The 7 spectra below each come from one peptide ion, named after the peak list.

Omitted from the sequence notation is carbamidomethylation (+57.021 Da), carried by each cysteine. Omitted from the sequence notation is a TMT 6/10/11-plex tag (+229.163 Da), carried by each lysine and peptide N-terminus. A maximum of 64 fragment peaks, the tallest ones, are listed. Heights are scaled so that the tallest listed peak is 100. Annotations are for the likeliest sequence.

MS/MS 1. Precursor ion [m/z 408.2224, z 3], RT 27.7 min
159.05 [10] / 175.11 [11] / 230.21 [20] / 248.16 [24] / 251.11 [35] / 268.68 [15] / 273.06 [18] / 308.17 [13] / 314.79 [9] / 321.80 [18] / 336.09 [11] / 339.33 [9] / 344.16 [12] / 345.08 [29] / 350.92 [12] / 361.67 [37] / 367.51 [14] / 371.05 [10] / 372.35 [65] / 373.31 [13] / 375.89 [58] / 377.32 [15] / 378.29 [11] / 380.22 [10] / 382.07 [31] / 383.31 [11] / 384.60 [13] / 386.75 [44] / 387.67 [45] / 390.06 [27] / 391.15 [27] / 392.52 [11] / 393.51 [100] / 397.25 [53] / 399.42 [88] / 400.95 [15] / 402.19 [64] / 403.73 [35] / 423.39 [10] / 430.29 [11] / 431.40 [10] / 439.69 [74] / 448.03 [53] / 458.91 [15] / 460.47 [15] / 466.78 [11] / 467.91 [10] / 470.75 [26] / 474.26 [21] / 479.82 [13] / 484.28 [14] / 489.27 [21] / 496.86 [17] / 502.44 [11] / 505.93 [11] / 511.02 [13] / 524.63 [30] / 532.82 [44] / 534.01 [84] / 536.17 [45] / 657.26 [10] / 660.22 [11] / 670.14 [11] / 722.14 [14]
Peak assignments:
| m/z | ion |
|---|---|
| 175.11 | y1 +R |
| 536.17 | y4 +PYT |
| 268.68 | y4++ |
| 722.14 | y5 +W |
| 361.67 | y5++ |
| 439.69 | y6++ +R |
| 345.08 | b1 +D |
| 251.11 | b2++ +R |
| 344.16 | b3++ +W |
| 474.26 | b5++ +PY |
| 524.63 | b6++ +T |
| 402.19 | parent-H2O+++ |
| 159.05 | immonium W |
Best match: DRWPYTR - strong; or DRFDRER - very weak
Calculated mass: 1221.6457 Da
Precursor mass error: -0.3 ppm
Matched intensity: 24%

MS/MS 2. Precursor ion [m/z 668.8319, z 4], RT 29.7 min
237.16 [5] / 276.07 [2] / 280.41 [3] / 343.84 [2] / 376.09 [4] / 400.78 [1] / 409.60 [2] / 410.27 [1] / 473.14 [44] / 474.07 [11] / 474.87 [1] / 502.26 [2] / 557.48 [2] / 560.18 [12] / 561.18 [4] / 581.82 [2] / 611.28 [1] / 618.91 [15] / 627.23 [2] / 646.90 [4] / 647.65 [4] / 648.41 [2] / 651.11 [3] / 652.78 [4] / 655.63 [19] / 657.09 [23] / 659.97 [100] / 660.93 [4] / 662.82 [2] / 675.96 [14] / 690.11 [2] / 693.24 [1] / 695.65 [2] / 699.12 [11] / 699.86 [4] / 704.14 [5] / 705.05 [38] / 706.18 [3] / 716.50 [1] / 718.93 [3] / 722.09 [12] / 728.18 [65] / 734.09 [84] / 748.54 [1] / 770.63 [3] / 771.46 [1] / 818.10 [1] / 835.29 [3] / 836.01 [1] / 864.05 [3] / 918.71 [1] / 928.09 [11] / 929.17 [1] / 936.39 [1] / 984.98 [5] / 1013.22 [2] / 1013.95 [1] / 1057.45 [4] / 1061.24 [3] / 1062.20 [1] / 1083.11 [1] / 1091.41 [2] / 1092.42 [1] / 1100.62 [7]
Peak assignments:
| m/z | ion |
|---|---|
| 376.09 | y1 +K |
| 473.14 | y2 +P |
| 237.16 | y2++ |
| 560.18 | y3 +S |
| 704.14 | y5 +GS |
| 770.63 | b12++ |
| 835.29 | b13++ +E |
| 864.05 | b14++ +G |
| 928.09 | b15++ +Q |
| 618.91 | b15+++ |
| 984.98 | b16++ +N |
| 657.09 | b16+++ |
| 675.96 | b17+++ +G |
| 705.05 | b18+++ +S |
| 1100.62 | b19++ +S |
| 734.09 | b19+++ |
| 699.12 | b18-H2O+++ or b18-NH3+++ |
| 474.07 | y2 iso1 |
| 561.18 | y3 iso1 |
Best match: WLHSGRGDDASEEGQNGSSPK - very strong
Calculated mass: 2671.2992 Da
Precursor mass error: -0.3 ppm
Matched intensity: 52%

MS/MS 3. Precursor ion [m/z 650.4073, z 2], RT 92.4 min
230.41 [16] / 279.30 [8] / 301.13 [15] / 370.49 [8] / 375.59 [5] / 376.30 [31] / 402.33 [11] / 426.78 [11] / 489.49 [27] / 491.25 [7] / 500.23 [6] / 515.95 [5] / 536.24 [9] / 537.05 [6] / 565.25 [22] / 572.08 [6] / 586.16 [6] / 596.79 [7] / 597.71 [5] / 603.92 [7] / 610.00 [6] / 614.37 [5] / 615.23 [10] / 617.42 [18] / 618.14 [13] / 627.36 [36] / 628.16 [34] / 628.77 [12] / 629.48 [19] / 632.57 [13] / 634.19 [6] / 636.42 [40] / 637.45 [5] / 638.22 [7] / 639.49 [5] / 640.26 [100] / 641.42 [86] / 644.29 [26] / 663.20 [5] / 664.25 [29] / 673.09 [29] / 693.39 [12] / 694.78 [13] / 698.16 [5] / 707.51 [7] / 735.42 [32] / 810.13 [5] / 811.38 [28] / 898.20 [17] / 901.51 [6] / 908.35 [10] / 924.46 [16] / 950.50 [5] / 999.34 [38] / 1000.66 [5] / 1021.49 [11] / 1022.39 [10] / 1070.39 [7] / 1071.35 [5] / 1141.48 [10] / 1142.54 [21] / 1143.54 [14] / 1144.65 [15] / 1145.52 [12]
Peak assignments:
| m/z | ion |
|---|---|
| 376.30 | y1 +K |
| 489.49 | y2 +L |
| 636.42 | y3 +F |
| 735.42 | y4 +V |
| 999.34 | y6 +TY |
| 500.23 | y6++ |
| 301.13 | b1 +A |
| 402.33 | b2 +T |
| 565.25 | b3 +Y |
| 664.25 | b4 +V |
| 811.38 | b5 +F |
| 924.46 | b6 +L |
| 637.45 | y3 iso1 |
Best match: ATYVFLK - very strong
Calculated mass: 1298.8004 Da
Precursor mass error: -0.3 ppm
Matched intensity: 29%

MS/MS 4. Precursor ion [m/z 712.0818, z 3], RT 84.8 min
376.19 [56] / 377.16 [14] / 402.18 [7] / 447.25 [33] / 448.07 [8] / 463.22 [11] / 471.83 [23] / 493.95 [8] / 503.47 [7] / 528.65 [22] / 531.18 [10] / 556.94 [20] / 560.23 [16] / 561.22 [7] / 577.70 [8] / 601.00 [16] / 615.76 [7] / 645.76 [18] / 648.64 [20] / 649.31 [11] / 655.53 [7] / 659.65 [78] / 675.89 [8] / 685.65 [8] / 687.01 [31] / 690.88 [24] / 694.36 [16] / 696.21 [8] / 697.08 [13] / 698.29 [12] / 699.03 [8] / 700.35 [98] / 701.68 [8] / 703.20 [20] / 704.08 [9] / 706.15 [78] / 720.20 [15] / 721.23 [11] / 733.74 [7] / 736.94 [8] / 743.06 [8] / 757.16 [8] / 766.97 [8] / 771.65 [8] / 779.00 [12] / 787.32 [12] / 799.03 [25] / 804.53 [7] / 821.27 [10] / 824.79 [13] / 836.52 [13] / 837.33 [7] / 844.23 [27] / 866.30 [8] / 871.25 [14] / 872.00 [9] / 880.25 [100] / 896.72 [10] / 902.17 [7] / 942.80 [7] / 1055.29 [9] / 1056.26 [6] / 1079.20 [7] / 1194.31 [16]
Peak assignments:
| m/z | ion |
|---|---|
| 376.19 | y1 +K |
| 447.25 | y2 +A |
| 560.23 | y3 +L |
| 720.20 | y4 +C |
| 821.27 | y5 +T |
| 531.18 | b3 +TSI |
| 528.65 | b8++ |
| 556.94 | b9++ +G |
| 844.23 | b14++ |
| 880.25 | b15++ +A |
| 703.20 | y4-NH3 |
| 779.00 | b13-H2O++ |
| 706.15 | parent-H2O+++ |
| 377.16 | y1 iso1 |
| 448.07 | y2 iso1 |
| 561.22 | y3 iso1 |
| 704.08 | y4-NH3 iso1 |
Best match: TSILINALGSNTCLAK - very strong
Calculated mass: 2133.2233 Da
Precursor mass error: +0.1 ppm
Matched intensity: 40%

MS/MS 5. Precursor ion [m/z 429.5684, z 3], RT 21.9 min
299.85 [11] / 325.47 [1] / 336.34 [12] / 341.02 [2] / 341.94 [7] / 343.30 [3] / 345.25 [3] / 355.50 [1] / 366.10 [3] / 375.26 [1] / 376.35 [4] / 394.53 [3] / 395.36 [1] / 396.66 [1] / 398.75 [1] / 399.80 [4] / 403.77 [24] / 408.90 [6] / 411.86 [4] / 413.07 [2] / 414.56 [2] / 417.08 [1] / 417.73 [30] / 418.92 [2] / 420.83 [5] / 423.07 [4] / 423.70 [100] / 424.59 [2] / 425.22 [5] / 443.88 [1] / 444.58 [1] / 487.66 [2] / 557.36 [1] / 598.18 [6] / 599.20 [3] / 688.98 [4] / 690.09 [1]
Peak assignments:
| m/z | ion |
|---|---|
| 598.18 | y5 |
| 299.85 | y5++ |
| 423.70 | parent-H2O+++ |
| 599.20 | y5 iso1 |
Best match: SPTSSPTPQR - strong
Calculated mass: 1285.6829 Da
Precursor mass error: +0.4 ppm
Matched intensity: 45%

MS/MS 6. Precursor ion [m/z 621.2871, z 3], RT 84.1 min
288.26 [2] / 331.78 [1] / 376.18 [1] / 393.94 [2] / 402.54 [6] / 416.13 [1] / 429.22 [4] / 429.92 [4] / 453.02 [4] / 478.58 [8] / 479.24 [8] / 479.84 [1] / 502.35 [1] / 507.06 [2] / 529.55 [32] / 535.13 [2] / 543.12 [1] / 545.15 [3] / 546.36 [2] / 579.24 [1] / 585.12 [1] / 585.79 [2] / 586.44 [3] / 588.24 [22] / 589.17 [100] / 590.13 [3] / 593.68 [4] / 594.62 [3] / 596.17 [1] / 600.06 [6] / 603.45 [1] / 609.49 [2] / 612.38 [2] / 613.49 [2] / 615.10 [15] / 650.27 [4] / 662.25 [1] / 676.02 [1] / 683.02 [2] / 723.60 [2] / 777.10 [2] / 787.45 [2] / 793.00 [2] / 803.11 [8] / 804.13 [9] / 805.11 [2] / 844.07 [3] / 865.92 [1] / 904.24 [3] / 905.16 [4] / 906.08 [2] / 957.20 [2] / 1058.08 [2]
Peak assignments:
| m/z | ion |
|---|---|
| 545.15 | y4 |
| 478.58 | b6++ |
| 593.68 | b8++ +ET |
| 588.24 | b3-NH3 |
| 650.27 | b9-H2O++ |
Best match: SCQGMYETMEQLR - strong
Calculated mass: 1860.8371 Da
Precursor mass error: +1.3 ppm
Matched intensity: 13%

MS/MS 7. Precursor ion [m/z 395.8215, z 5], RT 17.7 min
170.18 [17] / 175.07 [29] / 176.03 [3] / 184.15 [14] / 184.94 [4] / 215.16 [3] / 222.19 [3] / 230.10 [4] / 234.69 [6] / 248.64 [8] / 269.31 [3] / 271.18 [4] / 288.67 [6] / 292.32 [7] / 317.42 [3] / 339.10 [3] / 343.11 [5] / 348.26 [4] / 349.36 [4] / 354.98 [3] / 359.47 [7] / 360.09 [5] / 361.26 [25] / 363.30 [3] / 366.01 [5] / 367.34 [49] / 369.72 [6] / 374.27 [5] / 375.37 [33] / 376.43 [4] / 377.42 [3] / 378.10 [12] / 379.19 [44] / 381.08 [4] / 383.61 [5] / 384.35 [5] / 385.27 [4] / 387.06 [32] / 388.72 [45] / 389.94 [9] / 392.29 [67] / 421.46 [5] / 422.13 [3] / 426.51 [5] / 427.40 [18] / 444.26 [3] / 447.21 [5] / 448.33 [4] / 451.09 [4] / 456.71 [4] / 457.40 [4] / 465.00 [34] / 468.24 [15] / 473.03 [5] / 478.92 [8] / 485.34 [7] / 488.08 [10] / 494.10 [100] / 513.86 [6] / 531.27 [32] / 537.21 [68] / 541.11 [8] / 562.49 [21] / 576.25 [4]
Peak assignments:
| m/z | ion |
|---|---|
| 175.07 | y1 +R |
| 444.26 | y4 +PTA |
| 562.49 | y11++ |
| 375.37 | y11+++ |
| 465.00 | y13+++ +LR |
| 494.10 | y14+++ +S |
| 537.21 | y15+++ +E |
| 367.34 | b1 +H |
| 184.15 | b1++ |
| 248.64 | b2++ +E |
| 468.24 | a2 |
| 392.29 | parent-H2O^5 |
Best match: HESLRPGGQSRPPTAR - very strong
Calculated mass: 1974.0710 Da
Precursor mass error: +0.0 ppm
Matched intensity: 50%

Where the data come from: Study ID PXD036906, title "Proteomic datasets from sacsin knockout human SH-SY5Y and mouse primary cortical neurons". The biological source of the sample is Mus musculus. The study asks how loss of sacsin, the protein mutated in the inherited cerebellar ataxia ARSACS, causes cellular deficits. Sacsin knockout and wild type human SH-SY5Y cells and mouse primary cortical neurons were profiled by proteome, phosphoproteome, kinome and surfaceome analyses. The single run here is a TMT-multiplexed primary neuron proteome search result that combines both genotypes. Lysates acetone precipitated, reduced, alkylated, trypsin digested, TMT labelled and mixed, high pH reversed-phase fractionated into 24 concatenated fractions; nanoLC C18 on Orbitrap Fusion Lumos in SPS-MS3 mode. Digestion: trypsin. Peptide fragmentation: CID. Expect fragment mass errors of up to 0.5 m/z.